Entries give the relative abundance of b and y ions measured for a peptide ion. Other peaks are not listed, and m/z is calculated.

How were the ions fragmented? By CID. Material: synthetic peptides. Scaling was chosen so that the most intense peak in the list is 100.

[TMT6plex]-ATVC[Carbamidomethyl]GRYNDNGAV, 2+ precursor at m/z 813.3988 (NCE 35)
301.207 4 b1 | 402.255 3 b2 | 437.742 3 b6^2+ | 483.225 2 y9^2+ | 501.323 5 b3 | 519.274 1 b7^2+ |
576.295 3 b8^2+ | 612.775 1 y11^2+ | 633.809 100 b9^2+ | 661.354 4 b4 | 663.299 1 y12^2+ | 690.830 19 b10^2+ |
718.376 4 b5 | 719.341 14 b11^2+ | 752.321 1 y7 | 754.859 35 b12^2+ | 874.477 2 b6 | 965.444 3 y9 |
1037.540 1 b7 | 1125.474 6 y10 | 1224.543 2 y11 | 1266.610 1 b9 | 1325.590 7 y12

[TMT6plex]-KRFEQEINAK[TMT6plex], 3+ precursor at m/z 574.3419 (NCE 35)
188.642 4 y1^2+ | 224.160 5 y2^2+ | 257.687 15 b2^2+ | 331.221 14 b3^2+ | 337.724 6 y4^2+ | 358.265 2 b1 |
376.276 81 y1 | 395.742 65 b4^2+ | 402.245 6 y5^2+ | 447.313 48 y2 | 459.772 33 b5^2+ | 466.274 7 y6^2+ |
514.366 16 b2 | 524.293 100 b6^2+ | 530.795 48 y7^2+ | 561.356 94 y3 | 580.835 9 b7^2+ | 604.330 2 y8^2+ |
637.856 48 b8^2+ | 661.435 7 b3 | 673.375 22 b9^2+ | 674.440 77 y4 | 682.380 21 y9^2+ | 790.477 7 b4 |
803.482 15 y5 | 918.536 4 b5 | 931.541 23 y6 | 1047.578 9 b6 | 1060.584 2 y7 | 1160.662 5 b7 |
1207.652 4 y8 | 1274.705 2 b8

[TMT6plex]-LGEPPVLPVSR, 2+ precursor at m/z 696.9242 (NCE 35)
343.254 10 b1 | 400.276 8 b2 | 432.769 2 y8^2+ | 458.272 8 y4 | 529.318 84 b3 | 571.356 3 y5 |
626.371 4 b4 | 767.477 5 y7 | 822.492 9 b6 | 864.530 100 y8 | 935.576 21 b7 | 993.573 3 y9 |
1050.594 18 y10 | 1131.698 2 b9 | 1218.729 4 b10

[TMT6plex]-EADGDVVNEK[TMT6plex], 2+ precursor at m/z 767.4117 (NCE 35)
359.213 12 b1 | 376.276 19 y1 | 430.250 8 b2 | 505.318 9 y2 | 545.277 94 b3 | 602.298 7 b4 |
619.361 25 y3 | 717.325 62 b5 | 718.430 28 y4 | 816.394 15 b6 | 817.498 57 y5 | 915.462 18 b7 |
932.525 4 y6 | 989.547 100 y7 | 1029.505 9 b8 | 1104.573 12 y8 | 1158.548 18 b9 | 1175.611 21 y9

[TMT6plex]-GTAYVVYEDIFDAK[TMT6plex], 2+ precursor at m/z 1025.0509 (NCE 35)
376.276 16 y1 | 388.239 11 b2 | 447.313 100 y2 | 459.276 24 b3 | 562.340 12 y3 | 622.340 60 b4 |
709.408 19 y4 | 721.408 72 b5 | 820.477 67 b6 | 822.492 59 y5 | 937.519 27 y6 | 983.540 25 b7 |
1066.562 19 y7 | 1112.583 24 b8 | 1227.609 62 b9 | 1229.625 58 y8 | 1328.694 56 y9 | 1340.694 19 b10 |
1427.762 21 y10 | 1487.762 9 b11 | 1590.825 14 y11 | 1602.789 55 b12 | 1661.862 7 y12 | 1673.826 9 b13 |
1762.910 2 y13

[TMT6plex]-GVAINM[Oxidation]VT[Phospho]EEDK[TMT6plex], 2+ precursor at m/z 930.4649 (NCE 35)
287.192 2 b1 | 376.276 100 y1 | 386.260 4 b2 | 457.297 5 b3 | 491.303 16 y2 | 570.381 10 b4 |
588.756 2 y7^2+ | 620.345 7 y3 | 684.424 7 b5 | 702.320 9 y9^2+ | 749.388 20 y4 | 787.373 1 y11^2+ |
831.460 9 b6 | 1029.470 1 y6 | 1176.506 2 y7 | 1240.585 2 b9 | 1290.549 5 y8 | 1369.627 4 b10 |
1403.633 2 y9 | 1474.670 2 y10 | 1484.654 9 b11

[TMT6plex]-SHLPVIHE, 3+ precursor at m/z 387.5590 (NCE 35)
148.060 4 y1 | 227.634 13 b2^2+ | 284.176 52 b3^2+ | 285.119 6 y2 | 297.666 85 y5^2+ | 317.202 2 b1 |
332.703 4 b4^2+ | 354.208 17 y6^2+ | 398.203 6 y3 | 438.779 6 b6^2+ | 454.261 100 b2 | 497.272 5 y4 |
507.308 15 b7^2+ | 567.345 41 b3 | 594.325 90 y5 | 707.409 1 y6 | 876.550 1 b6

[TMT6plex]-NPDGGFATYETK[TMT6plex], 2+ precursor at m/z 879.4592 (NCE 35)
344.213 32 b1 | 376.276 9 y1 | 441.266 4 b2 | 477.323 21 y2 | 556.293 71 b3 | 606.366 11 y3 |
613.314 4 b4 | 670.336 6 b5 | 707.856 8 y11^2+ | 769.429 15 y4 | 817.404 13 b6 | 888.441 6 b7 |
941.514 16 y6 | 989.489 7 b8 | 1088.583 7 y7 | 1145.604 7 y8 | 1152.552 6 b9 | 1202.625 100 y9 |
1281.595 20 b10 | 1317.652 4 y10 | 1382.643 6 b11 | 1414.705 61 y11

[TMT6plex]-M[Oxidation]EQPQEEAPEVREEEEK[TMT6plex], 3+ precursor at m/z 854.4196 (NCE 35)
505.318 20 y2 | 634.307 40 b3 | 722.878 100 y10^2+ | 787.399 20 y11^2+ | 964.476 80 y14^2+ | 1028.970 20 b15^2+ |
1093.026 20 y16^2+ | 1117.503 20 b7

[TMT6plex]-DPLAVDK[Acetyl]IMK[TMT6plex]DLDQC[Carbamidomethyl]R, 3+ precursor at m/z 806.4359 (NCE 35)
335.150 1 y2 | 345.197 21 b1 | 346.163 2 y5^2+ | 463.208 38 y3 | 555.334 6 b3 | 578.235 3 y4 |
582.306 2 y7^2+ | 626.371 11 b4 | 627.852 2 b9^2+ | 647.826 5 y8^2+ | 691.319 32 y5 | 704.368 4 y9^2+ |
725.440 7 b5 | 789.421 47 y10^2+ | 840.466 28 b6 | 846.934 7 y11^2+ | 863.994 57 b11^2+ | 896.468 4 y12^2+ |
920.536 5 b12^2+ | 931.987 7 y13^2+ | 978.050 100 b13^2+ | 988.529 3 y14^2+ | 1010.572 5 b7 | 1037.055 42 y15^2+ |
1042.079 6 b14^2+ | 1122.094 8 b15^2+ | 1123.656 6 b8 | 1163.604 2 y7 | 1254.697 2 b9 | 1294.645 4 y8 |
1407.729 1 y9 | 1611.954 4 b10

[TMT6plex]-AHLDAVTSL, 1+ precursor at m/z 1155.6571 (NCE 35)
438.266 13 b2 | 551.350 15 b3 | 666.377 91 b4 | 737.414 62 b5 | 836.483 100 b6 | 855.457 14 y8 |
937.530 25 b7 | 1024.562 17 b8

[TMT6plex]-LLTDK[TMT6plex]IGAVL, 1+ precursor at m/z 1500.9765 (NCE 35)
456.338 1 b2 | 557.386 1 b3 | 672.413 17 b4 | 829.571 29 y6 | 944.598 3 y7 | 1029.671 37 b5 |
1045.646 6 y8 | 1142.755 44 b6 | 1158.729 10 y9 | 1199.776 20 b7 | 1270.813 66 b8 | 1369.882 100 b9

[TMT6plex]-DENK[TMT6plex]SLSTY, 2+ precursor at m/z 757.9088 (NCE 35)
283.129 2 y2 | 345.197 26 b1 | 464.271 1 y6^2+ | 473.274 20 b4^2+ | 474.240 25 b2 | 516.790 53 b5^2+ |
573.332 83 b6^2+ | 588.283 7 b3 | 616.848 100 b7^2+ | 667.372 76 b8^2+ | 927.535 9 y6 | 945.541 7 b4 |
1032.573 4 b5 | 1041.578 25 y7 | 1145.657 4 b6 | 1170.620 24 y8 | 1232.689 3 b7